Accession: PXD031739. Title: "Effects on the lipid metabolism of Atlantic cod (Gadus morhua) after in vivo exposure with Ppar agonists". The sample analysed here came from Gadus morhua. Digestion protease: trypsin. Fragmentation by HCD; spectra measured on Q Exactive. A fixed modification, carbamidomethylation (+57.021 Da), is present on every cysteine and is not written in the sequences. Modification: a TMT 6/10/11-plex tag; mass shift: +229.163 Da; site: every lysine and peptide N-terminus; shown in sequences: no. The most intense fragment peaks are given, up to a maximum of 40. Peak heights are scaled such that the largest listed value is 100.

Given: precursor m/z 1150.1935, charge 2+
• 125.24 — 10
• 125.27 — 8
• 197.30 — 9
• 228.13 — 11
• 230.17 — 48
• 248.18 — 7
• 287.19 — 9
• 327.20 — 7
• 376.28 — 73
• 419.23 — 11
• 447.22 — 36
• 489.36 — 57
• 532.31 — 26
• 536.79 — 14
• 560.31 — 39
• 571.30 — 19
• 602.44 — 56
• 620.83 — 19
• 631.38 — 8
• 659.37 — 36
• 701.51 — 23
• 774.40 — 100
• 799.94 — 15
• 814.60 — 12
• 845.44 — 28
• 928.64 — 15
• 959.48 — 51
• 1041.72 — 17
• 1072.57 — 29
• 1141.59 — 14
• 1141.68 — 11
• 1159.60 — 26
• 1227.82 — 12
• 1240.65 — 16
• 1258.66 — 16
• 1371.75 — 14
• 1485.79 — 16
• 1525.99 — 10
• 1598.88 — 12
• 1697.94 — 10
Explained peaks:
mz,ion
228.13,int NL
230.17,cleaved tag
287.19,b1
327.20,int VLN
376.28,y1
419.23,a2
447.22,b2
489.36,y2
532.31,a3
560.31,b3
602.44,y3
631.38,a4
659.37,b4
701.51,y4
774.40,b5
814.60,y5
845.44,b6
928.64,y6
959.48,b7
1041.72,y7
1072.57,b8
1141.59,b9-H2O
1141.68,prec-NH3++
1159.60,b9
1227.82,y9
1240.65,b10-H2O
1258.66,b10
1371.75,b11
1485.79,b12
1525.99,y12
1598.88,b13
1697.94,b14
Assignment: GCIVDANLSVLNLVIIK, 99%
Modifications: only the fixed ones | Chemical formula: C98[13C]8H185N23[15N]2O28S | Theoretical neutral mass: 2298.3751 Da | Matched intensity: 89% | Backbone bonds with an ion: 16 of 16 | Species: Gadus morhua | Residues whose order the peaks leave open: none